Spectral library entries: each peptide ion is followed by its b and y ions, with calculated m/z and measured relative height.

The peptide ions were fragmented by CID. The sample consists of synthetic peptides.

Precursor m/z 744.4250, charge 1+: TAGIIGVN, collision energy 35
232.129 1 y2
343.198 13 b4
402.235 20 y4
456.282 28 b5
513.303 9 b6
515.319 1 y5
572.340 8 y6
612.372 100 b7

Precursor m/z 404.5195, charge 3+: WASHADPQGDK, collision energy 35
258.124 4 b2
272.640 35 y5++
319.161 9 y3
334.643 22 b6++
365.672 4 y7++
434.201 4 y8++
447.220 4 y4
477.717 35 y9++
482.215 4 b4
513.236 100 y10++
533.223 4 b10++
544.273 52 y5
668.279 4 b6

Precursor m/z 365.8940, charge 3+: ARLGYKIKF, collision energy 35
166.086 34 y1
228.146 5 b2
268.184 8 y4++
294.181 8 y2
341.230 5 b3
345.208 8 b6++
349.715 8 y5++
398.251 18 b4
401.750 21 b7++
407.265 29 y3
434.768 5 y7++
465.798 100 b8++
535.360 16 y4
561.314 45 b5
689.409 16 b6
802.493 21 b7

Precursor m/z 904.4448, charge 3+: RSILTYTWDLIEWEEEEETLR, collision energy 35
288.203 12 y2
324.172 1 y5++
357.224 3 b3
388.693 1 y6++
389.251 25 y3
453.214 2 y7++
470.309 7 b4
518.293 34 y4
568.790 6 b9++
571.356 6 b5
610.775 17 y9++
625.332 22 b10++
647.336 41 y5
675.296 4 y10++
681.874 25 b11++
731.838 4 y11++
734.420 12 b6
746.396 33 b12++
776.378 39 y6
788.380 2 y12++
835.467 10 b7
839.435 47 b13++
845.894 6 y13++
938.934 3 y14++
968.478 37 b15++
989.457 2 y15++
1021.547 7 b8
1032.999 56 b16++
1034.464 55 y8
1070.989 2 y16++
1097.521 75 b17++
1121.513 2 y17++
1136.573 13 b9
1162.042 100 b18++
1212.566 70 b19++
1220.543 36 y9
1234.597 2 y19++
1249.658 20 b10
1269.108 63 b20++
1349.586 26 y10
1362.742 28 b11
1462.670 4 y11
1491.784 27 b12
1575.754 1 y12
1677.864 2 b13

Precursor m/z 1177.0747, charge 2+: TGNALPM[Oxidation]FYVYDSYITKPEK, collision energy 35
344.156 2 b4
373.208 8 y3
457.241 8 b5
501.303 4 y4
602.351 7 y5
715.435 5 y6
826.914 3 y13++
848.397 2 b8
878.498 3 y7
900.432 2 y14++
948.958 100 y15++
965.530 33 y8
1005.500 16 y16++
1011.460 3 b9
1041.019 5 y17++
1080.557 10 y9
1098.040 3 y18++
1110.529 5 b10
1243.620 23 y10
1273.592 2 b11
1342.689 17 y11
1388.619 9 b12
1505.752 15 y12
1638.714 2 b14
1652.821 8 y13
1751.799 5 b15
1799.856 2 y14
1852.846 2 b16
1896.909 54 y15
1980.941 5 b17

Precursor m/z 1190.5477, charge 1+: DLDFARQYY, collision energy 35
562.251 1 b5
629.304 2 y4
700.341 2 y5
718.352 7 b6
846.410 3 b7
847.410 100 y6
962.437 4 y7
1009.474 6 b8
1075.521 56 y8

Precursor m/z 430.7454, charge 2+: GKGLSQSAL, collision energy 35
132.102 22 y1
186.124 13 b2
203.139 10 y2
290.171 16 y3
329.680 2 b7++
356.229 90 b4
365.198 36 b8++
402.235 2 y8++
418.230 12 y4
443.261 8 b5
505.262 54 y5
571.320 28 b6
618.346 2 y6
658.352 18 b7
675.367 15 y7
729.389 100 b8

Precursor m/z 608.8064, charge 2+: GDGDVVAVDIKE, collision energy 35
230.077 1 b3
276.155 35 y2
345.104 9 b4
389.239 30 y3
436.758 2 y8++
444.173 45 b5
494.271 3 y9++
504.266 100 y4
522.782 6 y10++
535.280 44 b11++
543.241 40 b6
580.296 7 y11++
603.335 3 y5
614.278 4 b7
674.372 75 y6
713.346 70 b8
773.440 73 y7
828.373 19 b9
872.509 13 y8
941.457 50 b10
987.536 1 y9
1044.557 4 y10
1069.552 19 b11

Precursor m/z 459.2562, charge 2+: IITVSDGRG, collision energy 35
227.175 33 b2
232.140 1 y2
289.162 4 y3
328.223 8 b3
346.172 5 y7++
402.714 10 y8++
404.189 7 y4
421.740 24 b8++
427.292 13 b4
491.221 25 y5
514.324 3 b5
590.289 14 y6
629.350 2 b6
686.372 1 b7
691.337 100 y7
804.421 3 y8

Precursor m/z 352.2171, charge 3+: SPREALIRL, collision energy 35
132.102 1 y1
185.092 2 b2
201.147 6 y3++
235.622 4 b4++
257.689 33 y4++
271.140 22 b5++
288.203 15 y2
293.208 1 y5++
327.682 30 b6++
341.193 1 b3
384.224 2 b7++
401.287 100 y3
435.780 12 y7++
462.275 9 b8++
470.236 5 b4
484.306 33 y8++
514.371 27 y4
541.273 25 b5
585.408 2 y5
654.357 5 b6

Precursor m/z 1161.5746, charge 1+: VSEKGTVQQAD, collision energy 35
444.245 2 b4
461.199 2 y4
560.267 2 y5
602.314 6 b6
701.383 52 b7
718.337 18 y7
829.441 34 b8
846.432 65 y8
957.500 68 b9
975.474 27 y9
1028.537 100 b10
1062.506 8 y10